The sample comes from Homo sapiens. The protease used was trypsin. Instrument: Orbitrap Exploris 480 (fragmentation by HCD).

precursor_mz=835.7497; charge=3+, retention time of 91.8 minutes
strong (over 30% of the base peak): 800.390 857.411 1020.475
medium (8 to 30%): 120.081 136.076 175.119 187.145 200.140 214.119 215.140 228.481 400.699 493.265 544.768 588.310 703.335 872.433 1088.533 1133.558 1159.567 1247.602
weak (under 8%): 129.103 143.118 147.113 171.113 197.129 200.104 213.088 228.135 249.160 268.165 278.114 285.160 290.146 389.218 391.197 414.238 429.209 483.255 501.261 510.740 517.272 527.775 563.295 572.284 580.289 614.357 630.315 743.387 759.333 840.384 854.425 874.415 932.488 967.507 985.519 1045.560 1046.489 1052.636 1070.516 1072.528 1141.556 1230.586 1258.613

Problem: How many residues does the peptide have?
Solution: Number of residues: 23.

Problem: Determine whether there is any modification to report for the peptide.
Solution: No modification to report.

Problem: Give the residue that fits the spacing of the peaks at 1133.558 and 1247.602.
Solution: The gap is 114.044, which matches asparagine (N), residue mass 114.043.

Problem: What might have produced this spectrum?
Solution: ITAQSIEELCAVNLYGPDAQVDR
Chance of being right: 99%

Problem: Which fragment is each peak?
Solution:
175.119  y(1)
290.146  y(2)
389.218  y(3)
517.272  y(4)
588.310  y(5)
703.335  y(6)
800.390  y(7)
400.699  y(7)²⁺
857.411  y(8)
429.209  y(8)²⁺
1020.475  y(9)
510.740  y(9)²⁺
1133.558  y(10)
1247.602  y(11)
215.140  b(2)
414.238  b(4)
501.261  b(5)
614.357  b(6)
743.387  b(7)
872.433  b(8)
985.519  b(9)
1088.533  b(10)
1159.567  b(11)
840.384  y(8)-NH3
1230.586  y(11)-NH3
197.129  b(2)-H2O
268.165  b(3)-H2O
483.255  b(5)-H2O
854.425  b(8)-H2O
967.507  b(9)-H2O
1070.516  b(10)-H2O
1141.556  b(11)-H2O
187.145  a(2)
143.118  AV-CO internal
171.113  AV internal
200.104  AQ internal
200.140  NL-CO internal
213.088  PD internal
214.119  VN internal
228.135  NL internal
391.197  NLY internal
136.076  imm. Y

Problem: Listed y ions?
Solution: y1, y2, y3, y4, y5, y6, y7, y8, y9, y10 and y11.

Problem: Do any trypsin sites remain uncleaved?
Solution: No missed sites.

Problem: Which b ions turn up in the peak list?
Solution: b2, b4, b5, b6, b7, b8, b9, b10 and b11.

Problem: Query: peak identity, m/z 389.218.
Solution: m/z 389.218 = y(3); the last 3 residues (VDR), charge 1+.